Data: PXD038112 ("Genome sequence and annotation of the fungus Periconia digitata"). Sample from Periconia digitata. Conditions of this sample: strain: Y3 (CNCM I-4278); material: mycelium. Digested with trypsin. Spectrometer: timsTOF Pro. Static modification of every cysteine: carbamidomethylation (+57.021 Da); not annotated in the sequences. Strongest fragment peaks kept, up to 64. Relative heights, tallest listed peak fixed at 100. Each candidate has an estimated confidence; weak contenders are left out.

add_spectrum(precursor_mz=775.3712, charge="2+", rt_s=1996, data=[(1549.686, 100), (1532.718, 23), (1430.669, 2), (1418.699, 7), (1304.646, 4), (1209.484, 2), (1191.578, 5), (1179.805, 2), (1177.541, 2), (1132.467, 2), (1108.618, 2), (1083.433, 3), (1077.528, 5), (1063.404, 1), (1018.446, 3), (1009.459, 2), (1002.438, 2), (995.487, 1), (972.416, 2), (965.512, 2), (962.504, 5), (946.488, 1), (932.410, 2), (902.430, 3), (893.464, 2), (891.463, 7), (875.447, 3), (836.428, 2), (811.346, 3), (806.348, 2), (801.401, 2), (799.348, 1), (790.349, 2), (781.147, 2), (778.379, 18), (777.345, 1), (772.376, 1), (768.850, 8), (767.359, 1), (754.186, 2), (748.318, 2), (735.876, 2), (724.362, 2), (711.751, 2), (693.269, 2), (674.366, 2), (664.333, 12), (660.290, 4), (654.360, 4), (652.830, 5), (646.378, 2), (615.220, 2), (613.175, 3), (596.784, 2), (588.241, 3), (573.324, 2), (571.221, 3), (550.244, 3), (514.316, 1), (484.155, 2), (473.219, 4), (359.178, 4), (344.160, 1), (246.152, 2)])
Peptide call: MNLNDAINNDFIR
Confidence: 99%
PTMs: none | Elemental formula: C65H104N20O22S | Theoretical neutral mass: 1548.7355 Da | Error: -4.9 ppm | Explained intensity: 27% | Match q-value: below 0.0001 | From protein: Fructose-bisphosphate aldolase (PDIGIT_LOCUS9079, A0A9W4XPH1) | Location: 241-253 | Species: Periconia digitata | Precursor neutral mass: 1548.728 Da | Order not shown by the fragments: N9-R13
Annotation:
* 778.379 = y6
* 664.333 = y5
* 891.463 = y7
* 1418.699 = y12
* 962.504 = y8
* 1191.578 = y10
* 652.830 = y11 2+
* 1077.528 = y9
* 473.219 = b4
* 1304.646 = y11
* 359.178 = b3
* 588.241 = b5
* 571.221 = b5-NH3
* 772.376 = b7